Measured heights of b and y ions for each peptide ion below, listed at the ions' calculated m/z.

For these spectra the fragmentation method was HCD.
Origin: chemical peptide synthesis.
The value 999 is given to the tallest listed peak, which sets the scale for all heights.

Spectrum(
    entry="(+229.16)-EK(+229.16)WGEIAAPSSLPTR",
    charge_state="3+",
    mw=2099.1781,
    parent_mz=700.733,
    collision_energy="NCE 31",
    mz=[358.739, 359.213, 373.219, 379.214, 414.732, 451.779, 480.289, 486.303, 544.811, 573.336, 601.353, 636.871, 660.367, 672.390, 757.420, 764.432, 807.948, 828.457, 864.490, 871.494, 899.495, 963.540, 1012.579, 1088.614, 1198.643, 1201.698, 1343.772, 1384.722],
    rel_int=[80, 80, 110, 170, 20, 90, 80, 40, 759, 60, 629, 999, 130, 999, 759, 70, 120, 250, 70, 60, 250, 50, 80, 20, 50, 20, 40, 20],
    assignment=["b2^2+", "b1", "y3", "y7^2+", "y8^2+", "b3^2+", "b4^2+", "y4", "b5^2+", "y5", "b6^2+", "b7^2+", "y6", "b8^2+", "y7", "b10^2+", "b11^2+", "y8", "b12^2+", "y14^2+", "y9", "b14^2+", "y10", "b5", "y12", "b6", "b8", "y13"]
)

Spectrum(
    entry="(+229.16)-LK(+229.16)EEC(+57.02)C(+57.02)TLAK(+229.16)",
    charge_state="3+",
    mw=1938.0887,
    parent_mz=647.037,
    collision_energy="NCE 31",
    mz=[343.254, 350.760, 376.276, 415.281, 447.313, 479.802, 559.818, 560.397, 639.833, 661.445, 690.357, 746.899, 782.417, 798.928, 821.475, 981.506, 1110.548],
    rel_int=[170, 60, 410, 280, 879, 539, 370, 420, 699, 410, 999, 729, 420, 380, 170, 270, 170],
    assignment=["b1", "b2^2+", "y1", "b3^2+", "y2", "b4^2+", "b5^2+", "y3", "b6^2+", "y4", "b7^2+", "b8^2+", "b9^2+", "y9^2+", "y5", "y6", "y7"]
)

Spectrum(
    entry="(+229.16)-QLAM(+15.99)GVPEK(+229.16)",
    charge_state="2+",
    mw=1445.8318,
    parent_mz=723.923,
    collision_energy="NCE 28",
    mz=[358.229, 376.276, 471.313, 505.318, 542.350, 602.371, 689.385, 701.440, 746.407, 758.461, 845.475, 905.496, 976.534, 1071.571, 1089.618],
    rel_int=[400, 260, 290, 20, 240, 999, 130, 70, 80, 190, 370, 70, 80, 50, 70],
    assignment=["b1", "y1", "b2", "y2", "b3", "y3", "b4", "y4", "b5", "y5", "b6", "y6", "y7", "b8", "y8"]
)

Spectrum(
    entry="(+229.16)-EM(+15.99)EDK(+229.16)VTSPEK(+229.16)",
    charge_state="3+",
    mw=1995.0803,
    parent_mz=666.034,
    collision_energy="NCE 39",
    mz=[301.689, 345.205, 359.213, 376.276, 505.318, 506.248, 554.291, 602.371, 603.826, 623.892, 654.349, 681.406, 689.403, 697.866, 745.927, 750.318, 790.451, 810.913, 819.445],
    rel_int=[70, 20, 310, 410, 60, 20, 100, 619, 100, 999, 80, 140, 320, 60, 90, 110, 270, 30, 30],
    assignment=["y3^2+", "y4^2+", "b1", "y1", "y2", "b2", "b5^2+", "y3", "b6^2+", "y7^2+", "b7^2+", "y8^2+", "y4", "b8^2+", "y9^2+", "b4", "y5", "b10^2+", "y10^2+"]
)

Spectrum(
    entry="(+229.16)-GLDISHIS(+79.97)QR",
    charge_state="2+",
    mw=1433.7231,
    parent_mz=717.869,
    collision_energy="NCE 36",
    mz=[175.119, 287.192, 303.178, 400.276, 426.742, 515.303, 628.387, 715.419, 852.478, 965.562, 1260.619],
    rel_int=[589, 220, 150, 629, 100, 999, 230, 440, 170, 20, 20],
    assignment=["y1", "b1", "y2", "b2", "b6^2+", "b3", "b4", "b5", "b6", "b7", "b9"]
)

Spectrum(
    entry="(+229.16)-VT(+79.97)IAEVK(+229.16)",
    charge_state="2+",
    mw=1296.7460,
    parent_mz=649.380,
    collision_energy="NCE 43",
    mz=[329.239, 376.276, 475.344, 510.253, 604.387, 675.424, 788.508],
    rel_int=[859, 999, 579, 30, 270, 450, 230],
    assignment=["b1", "y1", "y2", "b2", "y3", "y4", "y5"]
)